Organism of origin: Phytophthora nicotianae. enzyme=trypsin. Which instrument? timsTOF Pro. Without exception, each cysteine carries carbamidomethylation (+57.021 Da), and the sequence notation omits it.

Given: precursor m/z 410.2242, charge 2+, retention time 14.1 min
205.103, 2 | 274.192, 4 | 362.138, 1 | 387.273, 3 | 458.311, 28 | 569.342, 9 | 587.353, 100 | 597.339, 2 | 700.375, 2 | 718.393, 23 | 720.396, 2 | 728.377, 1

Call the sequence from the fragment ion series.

The precursor is at m/z 410.2242, its charge is 2+, and its neutral mass is 818.434 Da.

For the y series, read from the C-terminus and start from water plus a proton (19.018):
y2 274.192: +255.174 = a gap that fits R + V (order open)
y3 387.273: +113.081 = L/I
y4 458.311: +71.038 = A
y5 587.353: +129.042 = E
y6 718.393: +131.040 = M
How far from the last y ion to MH+? 101.05 = T

What the steps support is TMEAL[gap 255.174]; they leave the rest open. Each L may be isoleucine.

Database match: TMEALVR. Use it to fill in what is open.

VR accounts for the 255.174 gap (calc. 255.170).
Its calculated mass is 818.432 Da, and the precursor gives 818.434.

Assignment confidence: 99%
Identified fragments: 205.103 = a2; 274.192 = y2; 362.138 = b3; 387.273 = y3; 458.311 = y4; 569.342 = y5-18; 587.353 = y5; 700.375 = y6-18; 718.393 = y6